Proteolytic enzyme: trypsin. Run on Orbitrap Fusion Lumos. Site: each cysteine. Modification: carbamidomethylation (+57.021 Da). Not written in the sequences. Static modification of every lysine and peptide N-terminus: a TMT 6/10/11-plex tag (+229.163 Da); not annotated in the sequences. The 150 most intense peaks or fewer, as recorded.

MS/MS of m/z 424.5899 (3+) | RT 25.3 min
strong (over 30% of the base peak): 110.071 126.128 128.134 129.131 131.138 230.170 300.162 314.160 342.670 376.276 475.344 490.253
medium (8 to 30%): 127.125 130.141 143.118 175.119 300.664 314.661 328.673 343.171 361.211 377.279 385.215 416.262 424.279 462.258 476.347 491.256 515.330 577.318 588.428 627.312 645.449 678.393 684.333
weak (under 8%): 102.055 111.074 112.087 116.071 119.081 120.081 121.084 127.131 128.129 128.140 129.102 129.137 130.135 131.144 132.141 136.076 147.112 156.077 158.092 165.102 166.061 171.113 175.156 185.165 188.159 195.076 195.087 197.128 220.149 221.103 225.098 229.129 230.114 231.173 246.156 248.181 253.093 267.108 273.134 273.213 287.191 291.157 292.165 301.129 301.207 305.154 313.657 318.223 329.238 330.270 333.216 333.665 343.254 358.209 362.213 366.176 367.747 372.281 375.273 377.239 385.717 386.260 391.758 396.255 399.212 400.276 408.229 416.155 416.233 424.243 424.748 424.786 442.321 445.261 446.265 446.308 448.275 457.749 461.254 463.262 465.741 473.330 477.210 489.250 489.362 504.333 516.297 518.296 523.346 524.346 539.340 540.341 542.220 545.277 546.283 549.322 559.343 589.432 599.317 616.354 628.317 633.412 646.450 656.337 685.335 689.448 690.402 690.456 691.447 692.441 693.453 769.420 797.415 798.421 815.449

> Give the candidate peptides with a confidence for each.
MEHGIVK (0.99)

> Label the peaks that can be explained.
102.055: immonium E, 110.071: immonium H, 111.074: immonium H+i, 126.128: reporter ion, 127.125: reporter ion, 127.131: reporter ion, 128.129: reporter ion, 128.134: reporter ion, 128.140: reporter ion, 129.131: reporter ion, 129.137: reporter ion, 130.135: reporter ion, 130.141: reporter ion, 131.138: reporter ion, 131.144: reporter ion, 132.141: reporter ion+i, 143.118: int. GI-28, 171.113: int. GI, 195.087: int. HG, 230.170: tag ion, 231.173: tag ion+i, 267.108: int. EH, 305.154: b(3)-18^2, 314.160: b(3)^2, 314.661: b(3)^2+i, 333.216: a(1), 333.665: b(4)-18^2, 342.670: b(4)^2, 343.171: b(4)^2+i, 361.211: b(1), 362.213: b(1)+i, 376.276: y(1), 377.279: y(1)+i, 391.758: y(5)^2, 399.212: b(5)^2, 462.258: a(2), 463.262: a(2)+i, 475.344: y(2), 476.347: y(2)+i, 490.253: b(2), 491.256: b(2)+i, 588.428: y(3), 589.432: y(3)+i, 599.317: a(3), 627.312: b(3), 628.317: b(3)+i, 645.449: y(4), 646.450: y(4)+i, 656.337: a(4), 684.333: b(4), 685.335: b(4)+i, 769.420: a(5), 797.415: b(5), 798.421: b(5)+i

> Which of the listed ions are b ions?
b1, b2, b3, b4 and b5.

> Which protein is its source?
Actin related protein 1A (ACTR1A, A0ABI7XAL7), residues 75 to 81.

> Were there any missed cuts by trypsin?
None.

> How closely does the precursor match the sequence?
The calculated value is m/z 424.5897, and the resulting error is +0.4 ppm.